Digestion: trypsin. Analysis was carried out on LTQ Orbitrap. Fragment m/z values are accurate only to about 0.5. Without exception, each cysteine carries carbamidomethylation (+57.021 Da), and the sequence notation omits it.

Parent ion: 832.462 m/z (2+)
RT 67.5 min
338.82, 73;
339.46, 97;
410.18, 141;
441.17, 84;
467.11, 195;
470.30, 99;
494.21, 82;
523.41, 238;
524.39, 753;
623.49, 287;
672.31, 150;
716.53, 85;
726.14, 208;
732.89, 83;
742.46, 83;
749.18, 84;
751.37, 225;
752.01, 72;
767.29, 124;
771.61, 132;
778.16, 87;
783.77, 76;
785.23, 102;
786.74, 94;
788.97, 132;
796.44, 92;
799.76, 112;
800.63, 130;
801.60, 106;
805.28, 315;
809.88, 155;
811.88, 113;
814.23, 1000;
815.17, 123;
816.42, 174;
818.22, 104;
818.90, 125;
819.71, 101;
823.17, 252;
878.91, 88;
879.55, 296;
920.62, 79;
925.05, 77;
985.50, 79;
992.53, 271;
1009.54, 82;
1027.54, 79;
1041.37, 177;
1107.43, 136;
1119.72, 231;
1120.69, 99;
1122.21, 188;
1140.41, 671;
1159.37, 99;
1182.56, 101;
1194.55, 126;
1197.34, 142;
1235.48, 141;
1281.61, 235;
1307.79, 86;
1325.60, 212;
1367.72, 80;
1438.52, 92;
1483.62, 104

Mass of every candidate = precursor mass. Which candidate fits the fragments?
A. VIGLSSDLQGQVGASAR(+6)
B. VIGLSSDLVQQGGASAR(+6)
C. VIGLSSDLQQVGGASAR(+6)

Answer: C

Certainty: 0.99
Peak identities:
m/z 410.18: y4
m/z 467.11: y5
m/z 470.30: b5
m/z 524.39: y6
m/z 623.49: y7
m/z 672.31: b7
m/z 751.37: y8
m/z 767.29: b8-H2O
m/z 785.23: b8
m/z 879.55: y9
m/z 992.53: y10
m/z 1041.37: b10
m/z 1107.43: y11
m/z 1140.41: b11
m/z 1194.55: y12
m/z 1281.61: y13
m/z 1307.79: b14-H2O
m/z 1325.60: b14
m/z 1483.62: b16